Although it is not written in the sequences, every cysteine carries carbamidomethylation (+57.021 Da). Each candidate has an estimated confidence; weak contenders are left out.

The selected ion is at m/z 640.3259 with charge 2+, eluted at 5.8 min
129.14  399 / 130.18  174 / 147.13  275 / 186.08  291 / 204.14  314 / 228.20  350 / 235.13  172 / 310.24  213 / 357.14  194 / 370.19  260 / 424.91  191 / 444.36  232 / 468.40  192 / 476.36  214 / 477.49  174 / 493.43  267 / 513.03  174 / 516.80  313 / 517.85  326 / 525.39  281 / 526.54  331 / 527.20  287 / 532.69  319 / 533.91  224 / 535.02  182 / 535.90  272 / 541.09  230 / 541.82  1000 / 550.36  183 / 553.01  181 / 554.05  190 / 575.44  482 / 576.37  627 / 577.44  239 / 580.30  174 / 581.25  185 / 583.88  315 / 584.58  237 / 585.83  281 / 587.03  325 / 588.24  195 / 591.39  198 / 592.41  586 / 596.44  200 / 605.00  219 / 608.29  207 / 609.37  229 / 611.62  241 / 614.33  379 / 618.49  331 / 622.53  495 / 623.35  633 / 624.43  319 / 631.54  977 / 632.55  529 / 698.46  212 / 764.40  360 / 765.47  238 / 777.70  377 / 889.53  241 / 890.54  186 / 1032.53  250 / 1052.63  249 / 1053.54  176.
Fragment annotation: 129.14 (y1-H2O), 147.13 (y1), 228.20 (b2), 310.24 (y2), 575.44 (y4), 576.37 (b5), 577.44 (b5 isotope), 583.88 (y9^2), 631.54 (parent-H2O^2), 889.53 (y7), 1052.63 (y8), 1053.54 (y8 isotope)
Leading candidate: LNYGKEHQYK - very strong
Mods: none
Elemental formula: C58H86N16O17
Monoisotopic mass: 1278.6357 Da
Matched intensity: 24%
Bond coverage: 7 of 9
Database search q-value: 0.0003
Taxon: Homo sapiens
Order not shown by the fragments: G4-K5, H7-Q8

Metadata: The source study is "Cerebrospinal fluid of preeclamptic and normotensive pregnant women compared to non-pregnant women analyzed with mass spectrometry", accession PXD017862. The specimen is from Homo sapiens. For digestion, trypsin was used. The instrument in this experiment was Orbitrap Fusion Lumos. Fragment masses are of low resolution, good to about 0.5 m/z.